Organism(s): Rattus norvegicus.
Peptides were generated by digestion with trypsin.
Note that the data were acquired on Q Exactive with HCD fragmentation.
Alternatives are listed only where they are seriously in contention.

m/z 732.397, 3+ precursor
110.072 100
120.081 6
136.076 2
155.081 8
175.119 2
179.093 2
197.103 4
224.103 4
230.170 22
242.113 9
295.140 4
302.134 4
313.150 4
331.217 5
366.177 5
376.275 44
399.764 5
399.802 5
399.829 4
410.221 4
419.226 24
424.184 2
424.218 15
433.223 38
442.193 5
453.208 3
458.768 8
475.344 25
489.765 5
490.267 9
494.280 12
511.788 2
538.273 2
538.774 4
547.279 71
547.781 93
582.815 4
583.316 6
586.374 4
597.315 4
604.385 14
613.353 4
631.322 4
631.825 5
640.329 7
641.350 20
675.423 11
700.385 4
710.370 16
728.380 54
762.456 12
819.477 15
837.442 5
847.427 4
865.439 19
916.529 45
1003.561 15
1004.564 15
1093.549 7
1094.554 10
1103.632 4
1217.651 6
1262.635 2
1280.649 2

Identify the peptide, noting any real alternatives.
[TMT6plex]-TYFSHIDVSPGSAQ[Deamidated]VK[TMT6plex] (prob. 0.99)

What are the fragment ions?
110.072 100 immonium H
120.081 6 immonium F
136.076 2 immonium Y
155.081 8 int. PG
175.119 2 unknown
179.093 2 unknown
197.103 4 unknown
224.103 4 int. SPG-H2O
230.170 22 whole tag
242.113 9 int. SPG
295.140 4 unknown
302.134 4 int. DVS
313.150 4 int. PGSA
331.217 5 b1
366.177 5 int. HID
376.275 44 y1
399.764 5 unknown
399.802 5 unknown
399.829 4 unknown
410.221 4 unknown
419.226 24 unknown
424.184 2 unknown
424.218 15 b5-H2O 2+
433.223 38 b5 2+
442.193 5 int. PGSAQ[Deamidated]
453.208 3 int. SHID
458.768 8 y7 2+
475.344 25 y2
489.765 5 b6 2+
490.267 9 unknown
494.280 12 b2
511.788 2 unknown
538.273 2 b7-H2O 2+
538.774 4 unknown
547.279 71 b7 2+
547.781 93 b7 2+ iso1
582.815 4 unknown
583.316 6 unknown
586.374 4 y3-H2O
597.315 4 unknown
604.385 14 y3
613.353 4 a3
631.322 4 b9-H2O 2+
631.825 5 b9-H2O 2+ iso1
640.329 7 b9 2+
641.350 20 b3
675.423 11 y4
700.385 4 a4
710.370 16 b4-H2O
728.380 54 b4
762.456 12 y5
819.477 15 y6
837.442 5 a5
847.427 4 b5-H2O
865.439 19 b5
916.529 45 y7
1003.561 15 y8
1004.564 15 y8 iso1
1093.549 7 b7
1094.554 10 b7 iso1
1103.632 4 unknown
1217.651 6 y10
1262.635 2 unknown
1280.649 2 unknown